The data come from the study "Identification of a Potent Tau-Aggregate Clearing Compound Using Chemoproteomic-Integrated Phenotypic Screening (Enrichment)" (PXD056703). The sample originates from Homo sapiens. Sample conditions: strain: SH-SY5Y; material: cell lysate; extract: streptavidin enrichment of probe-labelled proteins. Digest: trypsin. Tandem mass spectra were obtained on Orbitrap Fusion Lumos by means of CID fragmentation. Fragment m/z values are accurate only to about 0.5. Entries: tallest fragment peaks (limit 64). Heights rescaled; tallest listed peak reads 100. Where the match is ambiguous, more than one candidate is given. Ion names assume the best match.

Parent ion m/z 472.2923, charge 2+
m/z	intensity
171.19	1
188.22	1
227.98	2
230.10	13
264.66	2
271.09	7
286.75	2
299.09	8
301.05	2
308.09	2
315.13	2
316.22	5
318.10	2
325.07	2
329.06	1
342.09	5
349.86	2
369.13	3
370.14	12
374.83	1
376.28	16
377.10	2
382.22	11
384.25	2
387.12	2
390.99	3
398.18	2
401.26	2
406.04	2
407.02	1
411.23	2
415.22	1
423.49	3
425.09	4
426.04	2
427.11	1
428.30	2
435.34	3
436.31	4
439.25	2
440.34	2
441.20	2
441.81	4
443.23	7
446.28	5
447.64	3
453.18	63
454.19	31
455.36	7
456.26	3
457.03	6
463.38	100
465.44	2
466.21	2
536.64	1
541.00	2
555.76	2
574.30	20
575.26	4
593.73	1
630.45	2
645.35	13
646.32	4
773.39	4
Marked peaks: y1 (376.28), y3 (574.30), y4 (645.35), y6 (773.39), b3 (227.98), b4 (299.09), b5 (370.14), b6-H2O (453.18), a4 (271.09), a6 (443.23), precursor-H2O++ (463.38), y1 isotope (377.10), y3 isotope (575.26), y4 isotope (646.32)
Call: VAGAATPK(tmt)
Posterior probability: 0.95
Close rivals: -
Elemental formula: C39[13C]4H75N10[15N]O12 | Calculated monoisotopic mass: 942.5701 Da | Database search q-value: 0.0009 | Precursor neutral mass: 942.570 Da